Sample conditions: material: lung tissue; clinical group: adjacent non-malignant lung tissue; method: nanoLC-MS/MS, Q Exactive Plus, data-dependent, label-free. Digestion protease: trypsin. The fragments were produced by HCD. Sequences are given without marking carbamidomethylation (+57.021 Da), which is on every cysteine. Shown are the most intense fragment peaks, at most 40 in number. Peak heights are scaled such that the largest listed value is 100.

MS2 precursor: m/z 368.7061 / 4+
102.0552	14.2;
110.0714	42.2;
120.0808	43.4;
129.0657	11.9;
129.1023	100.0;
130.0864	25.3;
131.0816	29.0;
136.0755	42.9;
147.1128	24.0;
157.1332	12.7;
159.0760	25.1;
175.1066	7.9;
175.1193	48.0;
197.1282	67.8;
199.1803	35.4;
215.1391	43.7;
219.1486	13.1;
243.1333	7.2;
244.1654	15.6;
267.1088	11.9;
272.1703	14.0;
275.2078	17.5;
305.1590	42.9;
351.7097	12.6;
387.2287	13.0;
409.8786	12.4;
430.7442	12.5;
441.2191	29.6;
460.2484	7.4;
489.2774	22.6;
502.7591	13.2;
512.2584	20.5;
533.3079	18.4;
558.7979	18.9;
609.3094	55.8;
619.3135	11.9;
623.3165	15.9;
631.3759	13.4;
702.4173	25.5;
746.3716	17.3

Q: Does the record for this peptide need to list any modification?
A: No, none.

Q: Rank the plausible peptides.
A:
* LIELKEHPAHER [secure, 99%]

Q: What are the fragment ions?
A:
y(1)	175.1193
y(3)	441.2191
y(4)	512.2584
y(5)	609.3094
y(5)++	305.1590
y(6)	746.3716
y(9)++	558.7979
y(10)++	623.3165
a(2)	199.1803
immonium E	102.0552
immonium H	110.0714